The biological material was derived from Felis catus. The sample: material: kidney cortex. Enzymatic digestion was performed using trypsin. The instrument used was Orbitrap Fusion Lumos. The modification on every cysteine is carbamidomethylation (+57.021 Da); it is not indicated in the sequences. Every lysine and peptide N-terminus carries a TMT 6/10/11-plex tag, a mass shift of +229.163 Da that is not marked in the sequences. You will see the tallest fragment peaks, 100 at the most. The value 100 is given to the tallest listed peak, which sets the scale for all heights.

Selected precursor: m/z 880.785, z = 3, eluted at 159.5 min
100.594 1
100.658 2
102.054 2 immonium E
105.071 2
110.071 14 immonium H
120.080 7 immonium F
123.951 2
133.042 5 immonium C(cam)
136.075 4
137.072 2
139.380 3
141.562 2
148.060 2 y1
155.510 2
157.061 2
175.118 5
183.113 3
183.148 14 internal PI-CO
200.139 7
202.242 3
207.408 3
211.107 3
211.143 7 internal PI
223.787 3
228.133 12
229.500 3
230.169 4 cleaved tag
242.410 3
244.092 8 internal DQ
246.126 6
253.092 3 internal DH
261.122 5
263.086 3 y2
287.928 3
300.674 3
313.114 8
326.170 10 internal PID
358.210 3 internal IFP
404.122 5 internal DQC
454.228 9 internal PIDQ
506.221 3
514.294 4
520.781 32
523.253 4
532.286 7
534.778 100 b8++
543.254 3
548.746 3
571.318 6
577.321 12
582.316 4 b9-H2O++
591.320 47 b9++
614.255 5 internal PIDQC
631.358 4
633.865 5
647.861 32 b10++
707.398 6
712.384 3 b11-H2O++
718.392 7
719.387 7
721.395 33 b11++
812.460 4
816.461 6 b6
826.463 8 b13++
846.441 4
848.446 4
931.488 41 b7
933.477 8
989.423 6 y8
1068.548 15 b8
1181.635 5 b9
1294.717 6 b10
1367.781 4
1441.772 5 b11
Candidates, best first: {"SLGLTDDHIIFPIPIDQCIDE": "good, 90%"}
Modified residues: only the fixed ones; Monoisotopic mass: 2639.3356 Da; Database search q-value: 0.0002; Observed mass: 2639.333 Da